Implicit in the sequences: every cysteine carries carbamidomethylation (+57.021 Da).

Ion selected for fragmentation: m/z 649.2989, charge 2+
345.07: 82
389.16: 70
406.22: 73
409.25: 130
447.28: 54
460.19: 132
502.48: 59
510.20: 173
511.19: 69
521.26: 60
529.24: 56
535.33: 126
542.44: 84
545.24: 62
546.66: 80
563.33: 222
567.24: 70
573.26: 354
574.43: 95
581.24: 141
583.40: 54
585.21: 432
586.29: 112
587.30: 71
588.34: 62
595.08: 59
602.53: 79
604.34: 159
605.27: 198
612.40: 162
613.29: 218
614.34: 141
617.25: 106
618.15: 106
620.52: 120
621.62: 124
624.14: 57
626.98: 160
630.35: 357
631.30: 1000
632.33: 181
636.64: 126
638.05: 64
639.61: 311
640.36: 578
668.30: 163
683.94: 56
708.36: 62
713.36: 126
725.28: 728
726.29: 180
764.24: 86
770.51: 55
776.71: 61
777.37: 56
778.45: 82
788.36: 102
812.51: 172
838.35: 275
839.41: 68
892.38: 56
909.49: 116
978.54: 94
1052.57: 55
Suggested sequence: LDCALGSATSM[+15.9949]R
P(correct): 99%
Close rivals: none found
Modified residues: oxidation on M11
Formula: C50H88N16O20S2
Mass error: +2.3 ppm
Protein match: Acyl-CoA dehydrogenase (fadE8, A0A655AFW7)
Location: 295-306
Interpreted peaks: 409.25 = y3 | 510.20 = y4 | 581.24 = y5 | 668.30 = y6 | 725.28 = y7 | 838.35 = y8 | 909.49 = y9 | 535.33 = y10++ | 389.16 = b3 | 460.19 = b4 | 573.26 = b5 | 630.35 = b6 | 788.36 = b8 | 708.36 = y7-NH3 | 892.38 = y9-NH3 | 545.24 = a5 | 640.36 = precursor-H2O++ | 511.19 = y4 isotope | 574.43 = b5 isotope | 726.29 = y7 isotope | 839.41 = y8 isotope

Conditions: Origin (species): Mycobacterium tuberculosis variant bovis BCG. Sample details: strain: BCG; material: membrane vesicles; extract: SDS-PAGE in-gel tryptic digest. The protease here was trypsin. For these measurements the instrument was LTQ Orbitrap Velos Pro. Fragment m/z values are accurate only to about 0.5.